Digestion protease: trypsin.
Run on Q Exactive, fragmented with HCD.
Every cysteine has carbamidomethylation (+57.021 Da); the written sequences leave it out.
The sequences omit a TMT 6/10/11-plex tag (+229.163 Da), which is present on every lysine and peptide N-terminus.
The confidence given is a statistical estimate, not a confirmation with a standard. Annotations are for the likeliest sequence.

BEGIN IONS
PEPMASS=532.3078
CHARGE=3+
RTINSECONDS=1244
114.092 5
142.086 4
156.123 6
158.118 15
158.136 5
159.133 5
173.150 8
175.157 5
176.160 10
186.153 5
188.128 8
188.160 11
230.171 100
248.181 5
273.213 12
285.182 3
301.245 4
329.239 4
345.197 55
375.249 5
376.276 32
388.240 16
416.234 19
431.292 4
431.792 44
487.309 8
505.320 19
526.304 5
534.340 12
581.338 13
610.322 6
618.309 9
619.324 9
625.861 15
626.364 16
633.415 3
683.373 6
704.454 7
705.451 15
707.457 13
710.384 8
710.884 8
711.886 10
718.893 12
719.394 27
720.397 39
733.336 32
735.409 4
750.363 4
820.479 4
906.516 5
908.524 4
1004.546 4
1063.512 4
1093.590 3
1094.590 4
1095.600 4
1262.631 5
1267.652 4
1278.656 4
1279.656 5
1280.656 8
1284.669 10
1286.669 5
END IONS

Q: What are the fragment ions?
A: 230.171 (tag ion); 345.197 (b1); 431.792 (y3(2+)); 733.336 (b4); 376.276 (y1); 416.234 (b2); 505.320 (y2); 388.240 (a2); 626.364 (y6(2+) iso1); 625.861 (y6(2+)); 581.338 (y5-18(2+)); 618.309 (b3); 487.309 (y2-18); 610.322 (b6(2+)); 526.304 (prec-18(3+))

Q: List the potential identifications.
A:
* DAW[Oxidation]DKEK [90%]